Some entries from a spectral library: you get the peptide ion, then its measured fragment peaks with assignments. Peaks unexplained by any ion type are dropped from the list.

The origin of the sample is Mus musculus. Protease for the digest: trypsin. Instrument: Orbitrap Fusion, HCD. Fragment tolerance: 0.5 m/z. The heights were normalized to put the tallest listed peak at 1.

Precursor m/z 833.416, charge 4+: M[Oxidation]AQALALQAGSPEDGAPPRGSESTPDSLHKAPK
	129.06 ... 0.12 <y1-H2O>
	147.14 ... 0.10 <y1>
	219.18 ... 0.20 <b2>
	227.03 ... 0.19 <y2-NH3>
	244.12 ... 0.43 <y2>
	347.11 ... 0.33 <b3>
	358.21 ... 0.13 <b7++>
	418.22 ... 0.27 <b4>
	496.79 ... 0.24 <y9++>
	531.33 ... 0.17 <b5>
	602.29 ... 0.52 <b6>
	698.38 ... 0.13 <b7-NH3>
	758.41 ... 0.54 <y22+++>
	780.34 ... 0.28 <y7>
	787.40 ... 0.27 <y23+++>
	806.38 ... 0.37 <y24+++>
	902.32 ... 0.24 <y17++>
	938.01 ... 0.26 <y18++>
	966.72 ... 0.39 <y19++>
	1024.17 ... 0.19 <y20++>
	1137.15 ... 1.00 <y22++>
	1138.61 ... 0.17 <b12-NH3>
	1180.63 ... 0.23 <y11>
	1209.17 ... 0.75 <y24++>
	1244.72 ... 0.60 <y25++>
	1308.82 ... 0.13 <y26++>
	1310.44 ... 0.06 <b27-H2O++>
Est. probability: 99%

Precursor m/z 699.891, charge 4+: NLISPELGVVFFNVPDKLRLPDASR
	157.08 ... 0.22 <y1-H2O>
	175.07 ... 0.72 <y1>
	200.10 ... 1.00 <a2>
	228.07 ... 0.59 <b2>
	333.19 ... 0.14 <y3>
	341.12 ... 0.36 <b3>
	625.34 ... 0.76 <y16+++ or y11-H2O++>
	634.47 ... 0.21 <y11++>
	677.47 ... 0.12 <y18+++>
	741.03 ... 0.19 <y13++>
	790.58 ... 0.87 <y21+++>
	814.52 ... 0.39 <y7 or y14++>
	819.46 ... 0.40 <y22+++>
	888.05 ... 0.84 <y15++>
	937.62 ... 0.96 <y16++>
	987.10 ... 0.19 <y17++>
	1015.63 ... 0.87 <y18++>
	1072.16 ... 0.35 <y19++>
	1136.62 ... 0.11 <y20++>
	1185.36 ... 0.17 <y21++>
	1232.72 ... 0.08 <b22++>
Est. probability: 99%

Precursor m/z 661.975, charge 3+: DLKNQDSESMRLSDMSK
	129.10 ... 1.00 <y1-H2O>
	147.11 ... 0.27 <y1>
	201.13 ... 0.41 <a2>
	234.13 ... 0.22 <y2>
	365.18 ... 0.20 <y3>
	401.18 ... 0.09 <b7++>
	462.08 ... 0.06 <y4-H2O>
	527.79 ... 0.11 <y9++>
	583.23 ... 0.18 <y10-H2O++>
	586.02 ... 0.52 <y15+++>
	623.65 ... 0.37 <y16+++>
	635.80 ... 0.31 <y11++>
	656.34 ... 0.58 <parent-H2O+++>
	714.19 ... 0.18 <b6>
	757.60 ... 0.23 <y13++>
	805.56 ... 0.21 <y14-H2O++>
	810.44 ... 0.35 <b14++>
	814.44 ... 0.99 <y14++>
	878.44 ... 0.43 <y15++>
	910.45 ... 0.08 <b16-H2O++>
	912.42 ... 0.16 <b8-H2O>
	919.41 ... 0.07 <b16++>
	1270.68 ... 0.02 <y11>
	1367.63 ... 0.03 <y12-H2O>
	1368.50 ... 0.03 <y12-NH3>
	1385.66 ... 0.04 <y12>
Est. probability: 99%

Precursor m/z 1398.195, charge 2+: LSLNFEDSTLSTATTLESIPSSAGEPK
	129.09 ... 0.09 <y1-H2O>
	183.10 ... 0.09 <b2-H2O>
	201.10 ... 0.07 <b2>
	244.12 ... 0.19 <y2>
	356.22 ... 0.08 <y3-NH3>
	428.18 ... 0.06 <b4>
	501.22 ... 0.10 <y5>
	547.20 ... 0.06 <a5>
	588.13 ... 0.07 <y6>
	772.32 ... 1.00 <y8>
	773.34 ... 0.52 <y8 iso1>
	972.44 ... 0.24 <y10>
	973.37 ... 0.05 <y10 iso1>
	989.48 ... 0.09 <b9-H2O or y20++>
	1007.50 ... 0.06 <b9>
	1084.38 ... 0.06 <y11-NH3>
	1101.57 ... 0.13 <y11>
	1214.48 ... 0.12 <y12>
	1215.51 ... 0.09 <y12 iso1>
	1315.63 ... 0.11 <y13>
	1416.73 ... 0.10 <y14>
	1417.62 ... 0.09 <y14 iso1>
	1564.58 ... 0.08 <b15-NH3>
	1675.86 ... 0.08 <y17>
Est. probability: 99%